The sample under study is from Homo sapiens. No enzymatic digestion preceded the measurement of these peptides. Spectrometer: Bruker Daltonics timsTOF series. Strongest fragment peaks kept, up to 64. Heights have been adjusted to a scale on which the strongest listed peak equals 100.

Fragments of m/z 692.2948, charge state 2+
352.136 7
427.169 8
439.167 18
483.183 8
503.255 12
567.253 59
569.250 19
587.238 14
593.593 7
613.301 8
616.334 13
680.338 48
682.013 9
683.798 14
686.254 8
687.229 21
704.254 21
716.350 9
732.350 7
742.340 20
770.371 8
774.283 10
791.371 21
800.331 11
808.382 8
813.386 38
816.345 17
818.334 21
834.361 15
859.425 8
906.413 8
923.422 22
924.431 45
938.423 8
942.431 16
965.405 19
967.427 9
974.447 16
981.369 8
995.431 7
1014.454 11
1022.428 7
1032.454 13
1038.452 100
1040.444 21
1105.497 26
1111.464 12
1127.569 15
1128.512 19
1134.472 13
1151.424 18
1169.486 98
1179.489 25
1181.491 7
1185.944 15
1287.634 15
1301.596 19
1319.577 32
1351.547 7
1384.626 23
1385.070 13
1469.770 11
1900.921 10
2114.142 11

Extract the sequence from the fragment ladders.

In neutral form, the 2+ precursor at m/z 692.2948 has a mass of 1382.575 Da.

y series, reading in from the C-terminus, initial value water plus a proton (19.018):
y2 352.136: +333.118 = a gap that may be M(+15.99) + W (this step gives no order)
y3 439.167: +87.031 = S
y4 567.253: +128.086 = K
y5 680.338: +113.085 = L/I
y6 808.382: +128.044 = Q
y7 923.422: +115.040 = D
y8 1038.452: +115.030 = D
y9 1169.486: +131.034 = M
Intact peptide (MH+) less the final y ion: 214.10 = a gap that may be D + V (this step gives no order)

b ions, from the N-terminus, starting at a proton (1.007):
b ion 704.254: +703.247 = an unassigned stretch
b ion 1032.454: +328.200 = an unassigned stretch
b ion 1179.489: +147.035 = M(+15.99)
End of the b ladder to MH+ - H2O: 186.08 = W

What the steps support is (214.10 Da)MDDQLKSM(ox)W; they leave the rest open. Leu and Ile weigh the same, so both are written L.

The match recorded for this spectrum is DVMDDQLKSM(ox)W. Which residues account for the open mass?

214.10 = DV (calculated 214.095)
Its calculated mass is 1382.585 Da, and the precursor gives 1382.575.

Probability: 0.99
Peak identities:
352.136 y2
439.167 y3
503.255 y4-CH4SO
567.253 y4
616.334 y5-CH4SO
680.338 y5
683.798 precursor-NH3²⁺
686.254 b6-H2O
687.229 b6-NH3
704.254 b6
791.371 y6-NH3
808.382 y6
859.425 y7-CH4SO
906.413 y7-NH3
923.422 y7
974.447 y8-CH4SO
1014.454 b9-H2O
1032.454 b9
1038.452 y8
1105.497 y9-CH4SO
1169.486 y9
1179.489 b10